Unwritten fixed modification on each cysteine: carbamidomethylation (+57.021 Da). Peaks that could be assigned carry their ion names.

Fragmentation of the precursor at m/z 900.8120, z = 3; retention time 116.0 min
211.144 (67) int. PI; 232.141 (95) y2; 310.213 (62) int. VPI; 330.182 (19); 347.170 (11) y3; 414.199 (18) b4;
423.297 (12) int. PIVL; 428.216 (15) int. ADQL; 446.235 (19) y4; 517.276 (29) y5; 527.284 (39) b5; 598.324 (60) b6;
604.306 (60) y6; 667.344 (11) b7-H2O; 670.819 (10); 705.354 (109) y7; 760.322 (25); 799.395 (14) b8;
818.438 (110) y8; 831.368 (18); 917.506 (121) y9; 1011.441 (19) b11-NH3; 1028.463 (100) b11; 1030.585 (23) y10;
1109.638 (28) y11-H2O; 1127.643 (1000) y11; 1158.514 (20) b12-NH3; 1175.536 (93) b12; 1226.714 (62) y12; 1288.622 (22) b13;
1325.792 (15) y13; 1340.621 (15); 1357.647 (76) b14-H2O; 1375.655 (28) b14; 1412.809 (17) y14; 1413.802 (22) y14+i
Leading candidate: VADQLASNGGDFLSVVPIVLTSAVDGR, probability 99%
Mods: none
Elemental formula: C118H194N32O40
Monoisotopic mass: 2699.4130 Da
Intensity explained: 97%
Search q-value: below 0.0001
Protein: Tr-type G domain-containing protein (SMACR_04878, A0A8S8ZWD7)
Order taken from the database: V1-Q4, S7-N8, G9-D11, G26-R27

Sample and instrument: The biological source of the sample is Sordaria macrospora. Conditions of this sample: strain: R19027 (wild type); genotype: wild type; genome: PRJNA391581; material: mycelium; time: 7 days; medium: BMM liquid medium; method: trypsin digestion, pH 8. The protease used was trypsin.